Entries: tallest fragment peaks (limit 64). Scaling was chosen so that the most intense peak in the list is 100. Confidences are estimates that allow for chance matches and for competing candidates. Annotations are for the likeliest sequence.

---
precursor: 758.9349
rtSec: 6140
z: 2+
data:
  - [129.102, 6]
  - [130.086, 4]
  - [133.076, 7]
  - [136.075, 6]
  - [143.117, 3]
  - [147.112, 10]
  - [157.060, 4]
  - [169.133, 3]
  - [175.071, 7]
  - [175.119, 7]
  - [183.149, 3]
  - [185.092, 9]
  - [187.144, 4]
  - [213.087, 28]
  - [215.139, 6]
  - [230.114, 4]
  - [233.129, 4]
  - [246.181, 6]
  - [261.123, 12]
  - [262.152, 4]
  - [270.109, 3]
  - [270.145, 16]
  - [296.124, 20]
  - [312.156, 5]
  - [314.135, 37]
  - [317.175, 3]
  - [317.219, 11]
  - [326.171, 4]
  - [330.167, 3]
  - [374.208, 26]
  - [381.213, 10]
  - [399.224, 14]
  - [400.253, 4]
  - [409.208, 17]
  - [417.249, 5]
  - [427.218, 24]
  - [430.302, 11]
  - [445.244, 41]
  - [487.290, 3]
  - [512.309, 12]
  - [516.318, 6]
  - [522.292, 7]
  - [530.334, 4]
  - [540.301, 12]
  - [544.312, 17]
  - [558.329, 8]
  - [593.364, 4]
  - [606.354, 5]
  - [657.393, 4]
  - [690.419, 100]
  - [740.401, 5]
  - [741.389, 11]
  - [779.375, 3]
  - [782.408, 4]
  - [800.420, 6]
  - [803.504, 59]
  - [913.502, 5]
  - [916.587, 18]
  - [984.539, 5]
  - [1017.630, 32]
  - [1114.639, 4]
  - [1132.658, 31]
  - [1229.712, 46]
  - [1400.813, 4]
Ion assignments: 690.419 y6, 803.504 y7, 1229.712 y11, 445.244 internal PYLA, 314.135 internal PDT, 1017.630 y9, 1132.658 y10, 213.087 internal PD, 374.208 internal LPY, 427.218 internal LPDT, 296.124 internal PDT-18, 916.587 y8, 544.312 internal PYLAV, 270.145 b3-18, 261.123 internal PY, 540.301 internal PDTIL, 317.219 y3, 430.302 y4, 147.112 y1, 185.092 internal PD-28, 175.071 b2, 246.181 y2, 136.075 imm Y, 129.102 y1-18, 215.139 internal TI, 606.354 y11-18^2, 312.156 internal DTI-18, 187.144 internal TI-28, 233.129 internal PY-28, 157.060 b2-18, 130.086 y1-17, 326.171 internal LPD, 593.364 y5, 330.167 internal DTI, 487.290 internal ILPY
ID: SSLPDTILPYLAVK
Confidence: confident
Alternative assignments: n/a
PTMs: none
Precursor mass error: +0.3 ppm

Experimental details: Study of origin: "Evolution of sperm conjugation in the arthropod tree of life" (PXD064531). Sample conditions: organism: Cuerna striata; material: spermatostyles (pooled from several males); extract: SDS-PAGE gel slice, in-gel tryptic digest; fraction: gel slice 2. Digestion enzyme: trypsin. Source instrument: Orbitrap Fusion Lumos.